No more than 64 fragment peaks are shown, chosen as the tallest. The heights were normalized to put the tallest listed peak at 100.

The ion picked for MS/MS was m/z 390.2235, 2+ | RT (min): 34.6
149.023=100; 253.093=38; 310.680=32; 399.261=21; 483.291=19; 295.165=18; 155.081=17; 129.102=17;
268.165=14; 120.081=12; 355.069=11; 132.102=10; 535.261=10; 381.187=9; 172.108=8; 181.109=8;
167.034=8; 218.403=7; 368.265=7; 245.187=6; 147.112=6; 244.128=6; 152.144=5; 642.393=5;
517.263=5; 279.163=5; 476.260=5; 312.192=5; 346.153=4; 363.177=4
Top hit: HDKPGLL (confidence 0.98)
Modifications: none | Chemical formula: C35H58N10O10 | Calculated mass: 778.4337 Da | Mass error: -1.7 ppm | Bond coverage: 5 of 6 | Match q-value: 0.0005 | Measured neutral mass: 778.432 Da
Annotated peaks: b2 = 253.09; y4 = 399.26; internal-PGL = 268.17; y1 = 132.10; b5 = 535.26; b3 = 381.19; y2 = 245.19; y6 = 642.39; b3-H2O = 363.18

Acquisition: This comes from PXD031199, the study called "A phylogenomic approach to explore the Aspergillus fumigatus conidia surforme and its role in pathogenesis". Recorded for this sample: material: conidial surface peptides (trypsin shaving); medium: potato dextrose agar. The proteins had been digested by trypsin. Spectrometer: Q Exactive HF.